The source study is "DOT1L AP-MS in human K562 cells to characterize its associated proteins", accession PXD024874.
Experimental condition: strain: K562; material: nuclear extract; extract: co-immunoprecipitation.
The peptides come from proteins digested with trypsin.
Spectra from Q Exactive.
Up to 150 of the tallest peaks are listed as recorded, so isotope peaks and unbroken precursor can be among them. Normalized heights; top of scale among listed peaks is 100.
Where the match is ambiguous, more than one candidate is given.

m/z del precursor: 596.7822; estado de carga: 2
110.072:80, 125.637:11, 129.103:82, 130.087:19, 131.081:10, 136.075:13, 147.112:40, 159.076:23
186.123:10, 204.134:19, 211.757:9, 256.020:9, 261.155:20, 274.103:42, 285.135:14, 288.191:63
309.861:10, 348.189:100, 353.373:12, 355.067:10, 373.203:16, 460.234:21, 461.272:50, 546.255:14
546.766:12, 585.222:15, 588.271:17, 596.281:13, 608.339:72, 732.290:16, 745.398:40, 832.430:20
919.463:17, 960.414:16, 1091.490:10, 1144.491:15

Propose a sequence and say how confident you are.
  TGDSSHFISGGK (almost certain)

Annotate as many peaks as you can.
147.112 y_1; 204.134 y_2; 261.155 y_3; 348.189 y_4; 461.272 y_5; 608.339 y_6; 745.398 y_7; 373.203 y_7(2+); 832.430 y_8; 919.463 y_9; 460.234 y_9(2+); 546.255 y_11(2+); 159.076 b_2; 274.103 b_3; 585.222 b_6; 732.290 b_7; 129.103 y_1-H2O; 130.087 y_1-NH3; 186.123 y_2-H2O; 131.081 a_2; 588.271 precursor-NH3(2+); 285.135 int. HF; 110.072 immonium H